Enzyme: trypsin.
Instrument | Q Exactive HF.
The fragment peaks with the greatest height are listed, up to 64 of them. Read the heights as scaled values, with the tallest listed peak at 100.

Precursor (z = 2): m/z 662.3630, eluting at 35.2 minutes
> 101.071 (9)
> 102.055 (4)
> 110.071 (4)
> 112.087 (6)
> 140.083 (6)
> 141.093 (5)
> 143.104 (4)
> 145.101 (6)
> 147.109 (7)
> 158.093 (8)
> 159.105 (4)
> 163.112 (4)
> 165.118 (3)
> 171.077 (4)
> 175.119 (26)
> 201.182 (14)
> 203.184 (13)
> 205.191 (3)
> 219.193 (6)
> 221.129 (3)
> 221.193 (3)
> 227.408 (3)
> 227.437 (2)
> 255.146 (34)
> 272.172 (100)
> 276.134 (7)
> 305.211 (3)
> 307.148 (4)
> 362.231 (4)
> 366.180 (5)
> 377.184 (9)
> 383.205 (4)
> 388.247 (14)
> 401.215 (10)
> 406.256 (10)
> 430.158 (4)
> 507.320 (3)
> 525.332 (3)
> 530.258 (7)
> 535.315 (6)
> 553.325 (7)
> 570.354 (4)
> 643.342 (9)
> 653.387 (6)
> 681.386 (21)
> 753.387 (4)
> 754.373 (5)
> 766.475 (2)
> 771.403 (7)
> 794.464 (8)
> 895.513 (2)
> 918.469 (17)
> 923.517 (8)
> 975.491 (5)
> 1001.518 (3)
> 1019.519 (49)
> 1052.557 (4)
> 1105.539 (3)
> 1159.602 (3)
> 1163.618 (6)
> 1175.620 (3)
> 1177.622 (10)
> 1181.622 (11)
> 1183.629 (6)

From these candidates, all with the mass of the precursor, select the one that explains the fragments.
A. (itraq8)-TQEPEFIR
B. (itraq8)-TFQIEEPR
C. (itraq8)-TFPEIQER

Answer: B
Ion matches (b and y): 3 for A, 11 for B and 5 for C.

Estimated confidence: very high
Fragment annotation: 272.172 y2, 255.146 y2-NH3, 175.119 y1, 681.386 b3, 918.469 y7, 401.215 y3, 643.342 y5, 101.071 Imm-Q, 923.517 b5, 158.093 y1-NH3, 276.134 int FQ, 553.325 b2, 771.403 y6, 530.258 y4, 112.087 Imm-R-NH3, 653.387 a3, 535.315 b2-H2O, 754.373 y6-NH3, 102.055 Imm-E, 383.205 y3-H2O, 753.387 y6-H2O, 1052.557 b6, 525.332 a2, 305.211 tag ion